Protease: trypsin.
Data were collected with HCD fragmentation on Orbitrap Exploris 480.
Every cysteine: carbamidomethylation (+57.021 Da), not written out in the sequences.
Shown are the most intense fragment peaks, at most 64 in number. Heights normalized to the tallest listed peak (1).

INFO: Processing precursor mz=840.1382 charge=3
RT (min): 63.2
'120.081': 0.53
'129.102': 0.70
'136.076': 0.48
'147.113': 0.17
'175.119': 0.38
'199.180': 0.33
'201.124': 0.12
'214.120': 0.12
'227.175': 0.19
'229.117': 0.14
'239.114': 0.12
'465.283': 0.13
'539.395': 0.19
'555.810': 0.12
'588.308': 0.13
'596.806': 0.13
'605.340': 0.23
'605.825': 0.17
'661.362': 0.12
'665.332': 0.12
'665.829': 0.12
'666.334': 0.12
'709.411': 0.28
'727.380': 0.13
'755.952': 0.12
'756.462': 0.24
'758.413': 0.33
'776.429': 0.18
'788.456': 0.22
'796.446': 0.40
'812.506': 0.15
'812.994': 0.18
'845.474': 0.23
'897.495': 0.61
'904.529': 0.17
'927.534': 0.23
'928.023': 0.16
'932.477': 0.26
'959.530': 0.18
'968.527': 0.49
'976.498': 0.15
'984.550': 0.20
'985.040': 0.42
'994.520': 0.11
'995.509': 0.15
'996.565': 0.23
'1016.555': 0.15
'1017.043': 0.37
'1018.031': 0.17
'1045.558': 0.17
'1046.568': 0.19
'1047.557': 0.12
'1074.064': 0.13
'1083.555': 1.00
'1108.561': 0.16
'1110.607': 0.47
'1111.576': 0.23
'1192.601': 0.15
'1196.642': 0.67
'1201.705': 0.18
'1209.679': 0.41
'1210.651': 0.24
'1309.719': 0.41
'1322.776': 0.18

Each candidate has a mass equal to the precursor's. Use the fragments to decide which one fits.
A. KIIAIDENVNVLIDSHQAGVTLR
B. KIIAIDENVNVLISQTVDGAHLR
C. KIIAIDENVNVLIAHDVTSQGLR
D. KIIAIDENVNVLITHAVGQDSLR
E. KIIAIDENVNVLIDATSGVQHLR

Select E (KIIAIDENVNVLIDATSGVQHLR).

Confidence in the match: 99%
Peaks accounted for: {"y1": 175.119, "b5": 539.395, "b10 2+": 555.810, "b11 2+": 605.340, "y6": 709.411, "y7": 796.446, "b8": 897.495, "y9": 968.527, "b9": 996.565, "b20 2+": 1047.557, "y20-NH3 2+": 1074.064, "y10": 1083.555, "b10": 1110.607, "y11": 1196.642, "b11": 1209.679, "y12": 1309.719, "b12": 1322.776}